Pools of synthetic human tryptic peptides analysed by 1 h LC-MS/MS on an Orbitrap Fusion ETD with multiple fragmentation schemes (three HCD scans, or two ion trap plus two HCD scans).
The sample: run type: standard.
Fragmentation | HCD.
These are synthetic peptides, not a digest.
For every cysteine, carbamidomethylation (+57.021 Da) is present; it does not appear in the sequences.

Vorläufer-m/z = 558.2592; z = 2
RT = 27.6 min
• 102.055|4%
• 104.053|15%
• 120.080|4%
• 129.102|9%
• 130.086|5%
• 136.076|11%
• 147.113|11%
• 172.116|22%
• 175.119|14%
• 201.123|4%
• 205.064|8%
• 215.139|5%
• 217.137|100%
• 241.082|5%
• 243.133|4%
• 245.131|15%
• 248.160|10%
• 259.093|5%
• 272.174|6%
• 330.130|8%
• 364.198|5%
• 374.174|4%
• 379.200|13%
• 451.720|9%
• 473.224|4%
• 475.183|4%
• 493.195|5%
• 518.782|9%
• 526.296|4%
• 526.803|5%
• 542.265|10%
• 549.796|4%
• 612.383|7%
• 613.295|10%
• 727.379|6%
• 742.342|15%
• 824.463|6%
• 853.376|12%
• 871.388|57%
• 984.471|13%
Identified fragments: 147.113 (y1+), 248.160 (y2+), 379.200 (y3+), 542.265 (y4+), 613.295 (y5+), 742.342 (y6+), 871.388 (y7+), 984.471 (y8+), 245.131 (b2+), 374.174 (b3+), 129.102 (y1-H2O+), 130.086 (y1-NH3+), 853.376 (y7-H2O+), 217.137 (a2+), 215.139 (internal IE-CO), 241.082 (internal EE-H2O), 243.133 (internal IE), 259.093 (internal EE), 330.130 (internal EEA), 493.195 (internal EEAY), 102.055 (imm. E), 104.053 (imm. M), 136.076 (imm. Y)
Candidate: MIEEAYMTK
Posterior probability: 0.99
Alternatives: none
Theoretical neutral mass: 1114.5039 Da; Bond coverage: 8 of 8; Stretches of unproven order: none